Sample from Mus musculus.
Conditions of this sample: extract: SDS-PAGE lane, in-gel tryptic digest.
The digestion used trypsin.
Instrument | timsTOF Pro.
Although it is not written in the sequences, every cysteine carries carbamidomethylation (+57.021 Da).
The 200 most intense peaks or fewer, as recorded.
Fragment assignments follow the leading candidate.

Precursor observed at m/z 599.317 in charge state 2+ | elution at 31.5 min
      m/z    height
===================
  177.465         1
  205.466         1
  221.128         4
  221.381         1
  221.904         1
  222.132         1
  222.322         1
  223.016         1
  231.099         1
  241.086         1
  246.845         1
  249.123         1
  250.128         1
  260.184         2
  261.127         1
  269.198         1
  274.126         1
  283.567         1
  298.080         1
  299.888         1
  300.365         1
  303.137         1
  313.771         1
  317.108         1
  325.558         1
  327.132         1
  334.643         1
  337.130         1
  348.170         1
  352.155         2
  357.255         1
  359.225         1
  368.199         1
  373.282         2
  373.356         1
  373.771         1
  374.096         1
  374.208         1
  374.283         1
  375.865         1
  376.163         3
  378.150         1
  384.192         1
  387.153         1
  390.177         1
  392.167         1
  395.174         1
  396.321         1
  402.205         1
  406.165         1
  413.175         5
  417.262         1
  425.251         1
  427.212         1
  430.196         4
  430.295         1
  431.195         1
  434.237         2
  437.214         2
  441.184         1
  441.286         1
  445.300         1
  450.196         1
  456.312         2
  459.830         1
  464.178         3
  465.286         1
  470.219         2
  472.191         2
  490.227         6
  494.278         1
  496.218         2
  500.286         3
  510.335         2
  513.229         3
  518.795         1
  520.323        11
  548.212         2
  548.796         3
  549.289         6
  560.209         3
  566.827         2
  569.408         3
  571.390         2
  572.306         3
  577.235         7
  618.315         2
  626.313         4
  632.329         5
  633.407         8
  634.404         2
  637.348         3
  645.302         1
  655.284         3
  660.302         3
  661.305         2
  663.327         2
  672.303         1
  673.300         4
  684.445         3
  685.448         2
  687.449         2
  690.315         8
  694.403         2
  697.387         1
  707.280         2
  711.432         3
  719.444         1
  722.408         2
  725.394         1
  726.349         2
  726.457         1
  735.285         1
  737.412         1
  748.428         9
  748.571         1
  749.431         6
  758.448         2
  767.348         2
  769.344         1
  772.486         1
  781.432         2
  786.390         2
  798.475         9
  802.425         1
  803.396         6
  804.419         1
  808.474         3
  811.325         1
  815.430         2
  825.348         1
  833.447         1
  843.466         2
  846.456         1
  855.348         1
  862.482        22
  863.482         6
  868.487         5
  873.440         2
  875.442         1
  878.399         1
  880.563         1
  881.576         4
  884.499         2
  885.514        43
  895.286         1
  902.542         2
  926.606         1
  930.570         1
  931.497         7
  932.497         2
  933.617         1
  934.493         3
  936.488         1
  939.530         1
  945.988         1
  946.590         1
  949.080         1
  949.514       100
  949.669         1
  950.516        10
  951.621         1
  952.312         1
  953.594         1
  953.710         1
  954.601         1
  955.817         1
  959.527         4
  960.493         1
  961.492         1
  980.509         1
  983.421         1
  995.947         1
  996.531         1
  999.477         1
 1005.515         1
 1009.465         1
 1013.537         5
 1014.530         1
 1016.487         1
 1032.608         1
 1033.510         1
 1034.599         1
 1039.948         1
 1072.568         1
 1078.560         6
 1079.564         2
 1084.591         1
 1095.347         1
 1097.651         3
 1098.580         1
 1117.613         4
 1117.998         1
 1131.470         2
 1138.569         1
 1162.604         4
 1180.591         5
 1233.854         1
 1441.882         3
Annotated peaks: {"221.128": "a2+", "222.132": "a2+ isotope", "249.123": "b2+", "261.127": "internal IM(ox)", "373.282": "y3+", "430.196": "internal SNDI", "431.195": "internal SNDI isotope", "450.196": "b4+", "520.323": "y4+", "548.212": "b5-NH3+", "548.796": "y9++", "569.408": "y5-CH4SO+", "633.407": "y5+", "660.302": "b6-H2O+", "661.305": "b6-H2O+ isotope", "748.428": "y6+", "749.431": "y6+ isotope", "798.475": "y7-CH4SO+", "825.348": "b7+", "862.482": "y7+", "863.482": "y7+ isotope", "885.514": "y8-CH4SO+", "931.497": "y8-H2O+", "932.497": "y8-H2O+ isotope", "949.514": "y8+", "950.516": "y8+ isotope", "1033.510": "b9-H2O+", "1078.560": "y9-H2O+", "1079.564": "y9-H2O+ isotope"}
Plausible peptides:
- TFSNDIM(ox)LLK 0.99
Modified residues: oxidation on M7; Molecular formula: C53H88N12O17S; Monoisotopic mass: 1196.6111 Da; Bond coverage: 7 of 9; Species: Mus musculus; Order not shown by the fragments: L8-K10